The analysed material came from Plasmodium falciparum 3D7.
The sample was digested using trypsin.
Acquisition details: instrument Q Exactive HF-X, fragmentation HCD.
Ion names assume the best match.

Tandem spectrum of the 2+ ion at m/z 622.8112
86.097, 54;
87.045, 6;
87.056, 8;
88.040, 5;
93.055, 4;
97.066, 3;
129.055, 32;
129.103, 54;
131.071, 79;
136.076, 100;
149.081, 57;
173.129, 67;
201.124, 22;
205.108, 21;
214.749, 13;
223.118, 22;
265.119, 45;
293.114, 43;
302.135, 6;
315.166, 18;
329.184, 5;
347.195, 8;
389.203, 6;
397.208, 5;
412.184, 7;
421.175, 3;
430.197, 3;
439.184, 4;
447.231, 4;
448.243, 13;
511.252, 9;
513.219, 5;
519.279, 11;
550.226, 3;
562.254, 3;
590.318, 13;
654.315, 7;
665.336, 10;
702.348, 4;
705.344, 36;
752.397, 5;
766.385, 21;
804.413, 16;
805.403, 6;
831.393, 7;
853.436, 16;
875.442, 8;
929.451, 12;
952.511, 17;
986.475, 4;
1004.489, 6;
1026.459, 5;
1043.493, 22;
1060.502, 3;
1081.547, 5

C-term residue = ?
Lysine [K].

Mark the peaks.
86.097 Imm-L/I; 87.056 Imm-N; 129.103 y1-H2O; 136.076 Imm-Y; 265.119 a2; 293.114 b2; 329.184 VTQ internal; 397.208 y3; 511.252 y4; 752.397 y6; 831.393 b7-NH3; 853.436 y7; 952.511 y8; 1081.547 y9

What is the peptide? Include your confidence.
YEVTQLNYSK
Certainty: 99%

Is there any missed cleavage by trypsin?
Count: 0.

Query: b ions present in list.
b2.